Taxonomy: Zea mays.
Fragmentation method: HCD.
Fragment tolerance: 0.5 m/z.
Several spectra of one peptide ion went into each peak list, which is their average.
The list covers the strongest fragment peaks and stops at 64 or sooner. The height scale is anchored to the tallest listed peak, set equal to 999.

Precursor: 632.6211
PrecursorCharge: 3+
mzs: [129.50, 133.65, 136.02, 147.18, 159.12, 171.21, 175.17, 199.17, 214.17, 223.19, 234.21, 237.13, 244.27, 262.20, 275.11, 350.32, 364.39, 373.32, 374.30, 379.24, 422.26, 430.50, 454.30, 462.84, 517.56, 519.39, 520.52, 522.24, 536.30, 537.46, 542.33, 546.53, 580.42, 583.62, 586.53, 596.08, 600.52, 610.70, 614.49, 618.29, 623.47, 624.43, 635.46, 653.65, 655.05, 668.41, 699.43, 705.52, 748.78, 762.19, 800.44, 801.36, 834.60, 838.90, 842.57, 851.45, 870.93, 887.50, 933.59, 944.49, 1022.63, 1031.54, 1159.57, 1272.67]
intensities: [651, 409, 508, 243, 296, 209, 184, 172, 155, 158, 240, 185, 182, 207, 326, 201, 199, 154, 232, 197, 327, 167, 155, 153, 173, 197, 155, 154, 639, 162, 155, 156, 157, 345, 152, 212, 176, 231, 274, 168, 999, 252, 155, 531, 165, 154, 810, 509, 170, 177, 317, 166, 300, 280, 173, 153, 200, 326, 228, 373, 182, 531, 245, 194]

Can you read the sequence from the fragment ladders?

Precursor m/z 632.6211, charge 3+, neutral mass 1894.841 Da.

y series, reading in from the C-terminus, initial value water plus a proton (19.018):
y1 175.17: +156.15 = R
y2 262.20: +87.03 = S
y? 422.26: +160.06 = a gap consistent with C + G
y? 536.30: +114.04 = N
y? 699.43: +163.13 = Y
y? 800.44: +101.01 = T
y? 887.50: +87.06 = S
y? 944.49: +56.99 = G
y? 1031.54: +87.05 = S
y? 1159.57: +128.03 = K/Q
y? 1272.67: +113.10 = L/I
The gap from the last y ion to the whole peptide (MH+) is 623.18, which corresponds to a stretch of undetermined residues

Start at 1.007 (a proton) and follow the b series from the N-terminus:
b2 275.11: +274.10 = possibly H + H
b3 374.30: +99.19 = V

From b 374.30, y 1272.67 and the neutral mass: 249.89 = a gap consistent with C + F, or C + M(+15.99), or H + L/I, or S + Y

Result: {274.10}V{249.89}L(K/Q)SGSTYN{160.06}SR, incomplete where a mass is shown. L is written for L/I.

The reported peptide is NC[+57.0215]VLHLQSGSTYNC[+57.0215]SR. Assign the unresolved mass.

NC[+57.0215] accounts for the 274.10 gap (calc. 274.074).
LH accounts for the 249.89 gap (calc. 250.143).
C[+57.0215] accounts for the 160.06 gap (calc. 160.031).
Peptide mass: 1894.841 Da (calculated).

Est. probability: 0.99
Assigned peaks: 699.43 (y5), 536.30 (y4), 1031.54 (y9), 705.52 (y12 2+), 136.02 (imm. Y), 944.49 (y8), 422.26 (y3), 887.50 (y7), 275.11 (b2), 800.44 (y6), 1159.57 (y10), 374.30 (b3), 262.20 (y2), 350.32 (y5 2+), 1272.67 (y11), 175.17 (y1), 244.27 (y2-H2O or b4 2+), 762.19 (y13 2+), 801.36 (y6 M+1), 537.46 (y4 M+1), 580.42 (y10 2+)